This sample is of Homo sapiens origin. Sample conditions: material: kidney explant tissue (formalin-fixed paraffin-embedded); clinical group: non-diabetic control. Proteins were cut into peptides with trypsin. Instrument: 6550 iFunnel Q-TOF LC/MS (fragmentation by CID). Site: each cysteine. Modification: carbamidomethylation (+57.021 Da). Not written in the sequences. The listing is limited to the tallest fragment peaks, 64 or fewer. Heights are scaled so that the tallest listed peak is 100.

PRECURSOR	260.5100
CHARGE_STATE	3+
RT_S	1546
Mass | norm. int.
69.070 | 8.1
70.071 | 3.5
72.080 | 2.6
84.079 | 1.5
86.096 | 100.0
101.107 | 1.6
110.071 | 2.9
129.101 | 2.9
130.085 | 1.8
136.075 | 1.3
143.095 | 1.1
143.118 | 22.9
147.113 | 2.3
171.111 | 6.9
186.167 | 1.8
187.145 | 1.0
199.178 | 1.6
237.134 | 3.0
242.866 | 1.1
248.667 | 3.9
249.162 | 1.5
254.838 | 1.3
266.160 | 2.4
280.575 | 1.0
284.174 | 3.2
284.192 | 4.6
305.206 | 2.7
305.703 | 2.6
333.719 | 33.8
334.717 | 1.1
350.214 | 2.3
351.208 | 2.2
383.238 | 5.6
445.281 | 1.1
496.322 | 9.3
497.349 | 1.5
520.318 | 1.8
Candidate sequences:
- IGLIVHK [confident, 99%]
Molecular formula: C37H66N10O8; Calculated mass: 778.5065 Da; Error: +2.1 ppm; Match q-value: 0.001; Protein match: 4-hydroxy-2-oxoglutarate aldolase, mitochondrial (HOGA1, Q86XE5); Protein positions: 205-211; Species: Homo sapiens
Explained peaks:
  86.096 imm(L/I)
  333.719 y6++
  143.118 a2
  496.322 y4
  171.111 b2
  383.238 y3
  284.192 b3
  248.667 y4++
  284.174 y2
  237.134 int. VH
  110.071 imm(H)
  129.101 y1-H2O
  305.206 y5++
  72.080 imm(V)
  266.160 y2-H2O
  147.113 y1
  130.085 y1-NH3
  101.107 imm(K)
  84.079 imm(K-NH3)
  254.838 prec-NH3+++